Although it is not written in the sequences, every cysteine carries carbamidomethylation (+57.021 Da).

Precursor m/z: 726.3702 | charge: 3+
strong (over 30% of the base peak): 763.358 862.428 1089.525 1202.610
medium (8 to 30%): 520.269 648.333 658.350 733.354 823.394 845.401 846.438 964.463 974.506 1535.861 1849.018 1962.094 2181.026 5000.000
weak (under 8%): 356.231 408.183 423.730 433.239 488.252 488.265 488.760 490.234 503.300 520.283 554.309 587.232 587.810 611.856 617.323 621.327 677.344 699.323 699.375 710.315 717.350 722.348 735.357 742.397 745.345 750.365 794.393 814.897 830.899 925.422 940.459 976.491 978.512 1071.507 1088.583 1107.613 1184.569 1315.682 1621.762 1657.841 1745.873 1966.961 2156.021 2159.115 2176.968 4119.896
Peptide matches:
  KGGLFDDLQDLLVDQSTGQK | probable, 90%
Modified residues: none | Elemental formula: C94H153N25O34 | Precursor error: -5.7 ppm | Matched intensity: 64% | Bonds covered: 12 of 19 | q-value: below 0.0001 | Residues the ladder does not order: K1-L4, T17-K20
Identified fragments:
- b4, 356.23
- y4, 433.24
- y9++, 488.27
- b5, 503.30
- y5, 520.27
- y6, 648.33
- b12++, 658.35
- b13-NH3++, 699.38
- b7, 733.35
- y7-H2O, 745.35
- y7, 763.36
- y8-NH3, 845.40
- b8, 846.44
- y8, 862.43
- b9, 974.51
- b10-H2O, 1071.51
- y10, 1088.58
- b10, 1089.53
- b11, 1202.61
- b12, 1315.68
- b15, 1657.84

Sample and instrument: Sample from Adineta vaga. Bdelloid rotifer Adineta vaga was exposed to X-ray radiation and its soluble proteome was compared with non-irradiated animals at several times after irradiation. The aim was to find proteins induced by ionizing radiation, such as a horizontally acquired DNA ligase. Recorded for this sample: material: whole animal soluble protein extract. Protein digestion was performed with trypsin. Instrument: timsTOF Pro.